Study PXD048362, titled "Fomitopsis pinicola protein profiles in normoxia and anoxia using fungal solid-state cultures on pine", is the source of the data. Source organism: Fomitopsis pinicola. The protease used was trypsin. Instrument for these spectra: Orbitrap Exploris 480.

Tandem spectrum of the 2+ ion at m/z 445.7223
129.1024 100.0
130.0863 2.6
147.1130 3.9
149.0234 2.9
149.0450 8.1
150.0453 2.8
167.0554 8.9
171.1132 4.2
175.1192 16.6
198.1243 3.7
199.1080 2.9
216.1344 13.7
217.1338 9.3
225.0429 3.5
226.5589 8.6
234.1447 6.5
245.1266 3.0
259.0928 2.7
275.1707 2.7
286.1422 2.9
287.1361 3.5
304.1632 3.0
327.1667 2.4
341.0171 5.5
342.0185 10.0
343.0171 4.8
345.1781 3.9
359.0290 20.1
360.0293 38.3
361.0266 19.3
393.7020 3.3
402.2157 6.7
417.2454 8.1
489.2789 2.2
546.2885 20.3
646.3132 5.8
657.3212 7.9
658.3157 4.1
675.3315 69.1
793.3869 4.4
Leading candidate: PFAQGDAGK
Match confidence: strong
Could also be: nothing close
Modified residues: none
Precursor error: +0.7 ppm
Share of listed intensity explained: 29%
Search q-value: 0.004
Protein match: Cytochrome c domain-containing protein (FOMPIDRAFT_1021297, S8EMT0)
Location: 2-10
Explained peaks: y1 at 147.1130; y3 at 275.1707; y7 at 646.3132; y8 at 793.3869; b2 at 245.1266; y1-H2O at 129.1024; y1-NH3 at 130.0863; a2 at 217.1338